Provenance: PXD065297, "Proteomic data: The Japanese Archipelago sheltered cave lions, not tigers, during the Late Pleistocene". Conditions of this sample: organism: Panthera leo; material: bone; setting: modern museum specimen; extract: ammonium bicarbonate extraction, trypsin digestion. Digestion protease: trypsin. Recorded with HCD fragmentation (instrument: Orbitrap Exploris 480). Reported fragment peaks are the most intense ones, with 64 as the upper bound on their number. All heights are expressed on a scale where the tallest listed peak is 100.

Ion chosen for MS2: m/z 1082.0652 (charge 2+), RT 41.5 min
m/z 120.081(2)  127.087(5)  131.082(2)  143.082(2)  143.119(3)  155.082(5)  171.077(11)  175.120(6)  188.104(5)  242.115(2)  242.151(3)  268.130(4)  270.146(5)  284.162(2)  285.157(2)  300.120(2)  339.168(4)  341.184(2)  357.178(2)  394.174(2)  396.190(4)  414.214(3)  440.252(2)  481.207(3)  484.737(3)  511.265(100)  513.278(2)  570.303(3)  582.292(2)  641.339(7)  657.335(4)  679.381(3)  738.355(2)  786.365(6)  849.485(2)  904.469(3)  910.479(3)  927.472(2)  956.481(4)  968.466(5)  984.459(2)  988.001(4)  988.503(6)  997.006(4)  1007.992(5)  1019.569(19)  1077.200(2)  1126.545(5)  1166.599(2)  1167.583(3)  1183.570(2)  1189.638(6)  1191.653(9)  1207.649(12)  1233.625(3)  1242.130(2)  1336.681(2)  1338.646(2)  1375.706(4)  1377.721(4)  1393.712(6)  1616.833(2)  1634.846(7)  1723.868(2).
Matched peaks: a2 at 143.119 | y1 at 175.120 | P(ox)GA internal at 242.115 | GIA internal at 242.151 | GPP(ox) internal at 268.130 | P(ox)GV internal at 270.146 | b3 at 284.162 | GEP(ox) internal at 300.120 | AGPP(ox) internal at 339.168 | b4 at 341.184 | P(ox)GVS internal at 357.178 | b5 at 440.252 | y5 at 513.278 | y6 at 570.303 | y7 at 641.339 | b11 at 956.481 | y22-H2O 2+ at 988.001 | y22-H2O 2+ isotope at 988.503 | y22 2+ at 997.006 | b13 at 1126.545 | y13 at 1207.649 | y14 at 1336.681 | y15-H2O at 1375.706 | y15 at 1393.712 | y19 at 1723.868
Candidate sequences:
#1 GLP(ox)GVSGSVGEP(ox)GP(ox)LGIAGPP(ox)GAR, probability 35%